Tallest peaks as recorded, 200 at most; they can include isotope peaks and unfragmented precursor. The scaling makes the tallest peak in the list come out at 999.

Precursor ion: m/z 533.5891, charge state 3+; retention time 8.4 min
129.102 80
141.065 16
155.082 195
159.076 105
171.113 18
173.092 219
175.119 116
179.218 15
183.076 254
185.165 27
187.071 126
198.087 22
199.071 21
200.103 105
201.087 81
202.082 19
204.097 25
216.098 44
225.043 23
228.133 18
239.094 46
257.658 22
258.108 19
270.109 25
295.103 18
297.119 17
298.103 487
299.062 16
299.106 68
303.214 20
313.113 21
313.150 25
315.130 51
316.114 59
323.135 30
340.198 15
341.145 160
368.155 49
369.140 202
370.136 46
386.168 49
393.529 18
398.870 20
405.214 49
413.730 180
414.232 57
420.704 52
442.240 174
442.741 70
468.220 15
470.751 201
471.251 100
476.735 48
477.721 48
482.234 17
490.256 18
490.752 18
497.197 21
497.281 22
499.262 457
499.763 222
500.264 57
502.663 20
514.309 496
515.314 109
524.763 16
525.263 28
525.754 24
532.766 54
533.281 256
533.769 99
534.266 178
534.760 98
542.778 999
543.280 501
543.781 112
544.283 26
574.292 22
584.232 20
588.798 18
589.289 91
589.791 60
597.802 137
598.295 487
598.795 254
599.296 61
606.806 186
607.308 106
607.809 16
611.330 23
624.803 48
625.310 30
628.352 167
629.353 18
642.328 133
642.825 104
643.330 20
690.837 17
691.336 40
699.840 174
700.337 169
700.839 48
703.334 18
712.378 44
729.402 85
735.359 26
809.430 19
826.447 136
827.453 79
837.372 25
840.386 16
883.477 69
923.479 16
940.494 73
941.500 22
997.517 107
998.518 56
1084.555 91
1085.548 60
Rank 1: EADAQSGGGPTNPNKR (high, 99%)
Modified residues: none | Precursor mass error: +0.6 ppm | Intensity explained: 82% | Residues the ladder does not order: P13-N14
Peak assignments: 175.12 y1+, 303.21 y2+, 514.31 y4+, 257.66 y4++, 628.35 y5+, 729.40 y6+, 826.45 y7+, 413.73 y7++, 883.48 y8+, 442.24 y8++, 940.49 y9+, 470.75 y9++, 997.52 y10+, 499.26 y10++, 1084.56 y11+, 542.78 y11++, 606.81 y12++, 642.33 y13++, 699.84 y14++, 735.36 y15++, 201.09 b2+, 316.11 b3+, 497.28 y4-NH3+, 611.33 y5-NH3+, 712.38 y6-NH3+, 809.43 y7-NH3+, 405.21 y7-NH3++, 490.26 y10-H2O++, 490.75 y10-NH3++, 597.80 y12-H2O++, 598.30 y12-NH3++, 690.84 y14-H2O++, 183.08 b2-H2O+, 298.10 b3-H2O+, 369.14 b4-H2O+, 497.20 b5-H2O+, 584.23 b6-H2O+, 173.09 a2+, 155.08 GP internal, 159.08 AD-CO internal, 187.07 AD internal, 198.09 QS-H2O internal, 200.10 AQ internal, 202.08 SGG internal, 216.10 QS internal, 258.11 ADA internal, 313.15 PTN internal, 315.13 DAQ internal, 340.20 PNK internal, 386.17 ADAQ internal, 299.11 b3-H2O+ 13C, 414.23 y7++ 13C, 442.74 y8++ 13C, 471.25 y9++ 13C, 499.76 y10++ 13C, 500.26 y10++ 13C2, 515.31 y4+ 13C, 543.28 y11++ 13C, 543.78 y11++ 13C2, 544.28 y11++ 13C3, 598.80 y12-NH3++ 13C, 599.30 y12-NH3++ 13C2, 607.31 y12++ 13C, 607.81 y12++ 13C2, 629.35 y5+ 13C, 642.83 y13++ 13C, 643.33 y13++ 13C2, 700.34 y14++ 13C, 700.84 y14++ 13C2, 827.45 y7+ 13C, 941.50 y9+ 13C, 998.52 y10+ 13C, 1085.55 y11+ 13C

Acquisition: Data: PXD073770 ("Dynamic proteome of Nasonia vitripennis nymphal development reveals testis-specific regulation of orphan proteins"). The sample was sourced from Nasonia vitripennis. Peptides were generated by digestion with trypsin. Spectra were acquired on Q Exactive HF.